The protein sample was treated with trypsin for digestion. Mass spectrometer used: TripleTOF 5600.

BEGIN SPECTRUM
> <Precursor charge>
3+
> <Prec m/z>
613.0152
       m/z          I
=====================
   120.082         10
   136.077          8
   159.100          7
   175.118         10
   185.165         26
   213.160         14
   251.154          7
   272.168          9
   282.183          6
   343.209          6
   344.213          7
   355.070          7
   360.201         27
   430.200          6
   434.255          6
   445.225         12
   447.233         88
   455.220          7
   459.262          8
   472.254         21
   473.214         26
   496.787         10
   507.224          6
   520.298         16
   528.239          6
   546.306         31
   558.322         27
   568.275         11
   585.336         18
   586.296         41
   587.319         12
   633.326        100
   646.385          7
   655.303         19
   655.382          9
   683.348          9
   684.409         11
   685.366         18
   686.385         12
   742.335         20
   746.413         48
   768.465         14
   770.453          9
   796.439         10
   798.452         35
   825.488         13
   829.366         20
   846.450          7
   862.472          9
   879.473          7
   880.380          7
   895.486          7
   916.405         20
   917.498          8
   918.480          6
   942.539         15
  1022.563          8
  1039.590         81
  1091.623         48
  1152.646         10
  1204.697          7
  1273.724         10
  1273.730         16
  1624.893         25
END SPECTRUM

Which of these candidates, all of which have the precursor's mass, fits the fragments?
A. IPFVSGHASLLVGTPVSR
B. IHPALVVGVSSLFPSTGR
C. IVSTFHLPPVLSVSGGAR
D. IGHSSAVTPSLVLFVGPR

IVSTFHLPPVLSVSGGAR (C). Ion types: b and y; matched: 2 for A, 3 for B, 20 for C and 3 for D.

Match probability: 99%
Peak annotations:
imm. F	120.08
y1	175.12
a2	185.17
b2	213.16
b3-H2O	282.18
y4	360.20
y5-NH3	430.20
y5	447.23
int STFH	473.21
b9^2	496.79
y11^2	520.30
y6	546.31
y7	633.33
b12^2	646.39
b6	685.37
y8	746.41
a7	770.45
b16^2	796.44
b7	798.45
y17^2	862.47
b8	895.49
y10	942.54
y11-NH3	1022.56
y11	1039.59
b10	1091.62
b11	1204.70
b12-H2O	1273.73
y16	1624.89